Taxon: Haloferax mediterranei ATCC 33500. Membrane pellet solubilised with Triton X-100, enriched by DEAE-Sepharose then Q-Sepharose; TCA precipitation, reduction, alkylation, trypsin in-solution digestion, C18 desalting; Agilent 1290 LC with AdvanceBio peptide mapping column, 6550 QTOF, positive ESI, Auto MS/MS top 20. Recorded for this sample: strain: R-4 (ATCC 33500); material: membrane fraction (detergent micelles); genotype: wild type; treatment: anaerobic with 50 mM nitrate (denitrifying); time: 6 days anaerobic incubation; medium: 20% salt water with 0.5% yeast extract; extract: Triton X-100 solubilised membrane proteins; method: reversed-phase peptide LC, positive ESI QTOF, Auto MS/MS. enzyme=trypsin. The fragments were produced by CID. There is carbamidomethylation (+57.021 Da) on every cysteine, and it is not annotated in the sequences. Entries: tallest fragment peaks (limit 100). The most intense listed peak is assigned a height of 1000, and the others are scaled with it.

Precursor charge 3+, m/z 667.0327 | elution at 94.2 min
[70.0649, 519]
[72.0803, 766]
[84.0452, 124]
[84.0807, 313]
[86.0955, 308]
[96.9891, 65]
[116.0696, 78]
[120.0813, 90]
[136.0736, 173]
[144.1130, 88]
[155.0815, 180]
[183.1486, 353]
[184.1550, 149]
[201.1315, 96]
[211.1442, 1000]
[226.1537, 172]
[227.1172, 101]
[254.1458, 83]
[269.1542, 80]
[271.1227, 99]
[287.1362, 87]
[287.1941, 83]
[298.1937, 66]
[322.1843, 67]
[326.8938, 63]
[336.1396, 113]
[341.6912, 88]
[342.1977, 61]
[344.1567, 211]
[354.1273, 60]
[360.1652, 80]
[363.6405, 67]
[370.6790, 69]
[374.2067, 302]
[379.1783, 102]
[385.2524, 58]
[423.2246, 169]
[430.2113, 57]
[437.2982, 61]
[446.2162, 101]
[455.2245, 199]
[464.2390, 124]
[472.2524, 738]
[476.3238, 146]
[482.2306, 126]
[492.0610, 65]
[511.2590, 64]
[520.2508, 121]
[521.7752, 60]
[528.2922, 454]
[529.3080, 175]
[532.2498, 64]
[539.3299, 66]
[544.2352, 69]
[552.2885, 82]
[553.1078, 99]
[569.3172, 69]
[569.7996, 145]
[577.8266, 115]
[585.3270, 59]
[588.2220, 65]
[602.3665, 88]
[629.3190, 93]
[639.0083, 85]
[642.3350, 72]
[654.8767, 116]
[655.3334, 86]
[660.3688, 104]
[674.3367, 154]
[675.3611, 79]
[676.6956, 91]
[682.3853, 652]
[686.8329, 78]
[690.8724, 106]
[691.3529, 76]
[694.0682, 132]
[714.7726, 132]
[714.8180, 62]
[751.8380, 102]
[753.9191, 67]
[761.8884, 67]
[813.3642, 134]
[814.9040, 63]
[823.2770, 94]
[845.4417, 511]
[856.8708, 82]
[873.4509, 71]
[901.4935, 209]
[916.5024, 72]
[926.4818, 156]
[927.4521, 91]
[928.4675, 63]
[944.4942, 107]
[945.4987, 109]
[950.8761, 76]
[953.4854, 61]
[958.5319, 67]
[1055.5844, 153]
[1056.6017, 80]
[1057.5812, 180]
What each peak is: {"y5": 472.2524, "y6 +L": 585.3270, "y7 +P": 682.3853, "y7++": 341.6912, "y9 +LY": 958.5319, "y10 +P": 1055.5844, "y10++": 528.2922, "y13++ +PGV": 654.8767, "b6": 691.3529, "b8 +PG": 845.4417, "b8++": 423.2246, "b9 +V": 944.4942, "b11++ +PL": 577.8266, "y5-NH3": 455.2245, "b6-NH3": 674.3367, "b9-H2O": 926.4818, "b9-NH3++": 464.2390, "b11-NH3++": 569.3172, "a9": 916.5024, "int PLY": 374.2067, "imm(P)": 70.0649, "imm(V)": 72.0803, "imm(K-NH3)": 84.0807, "imm(L/I)": 86.0955, "imm(F)": 120.0813, "imm(Y)": 136.0736, "b9 13C": 945.4987}
Sequence: LK(carb)GMFAPGVPLYPLPGNGK
Estimated confidence: 40%
Could also be: other 60%
Measured neutral mass: 1998.076 Da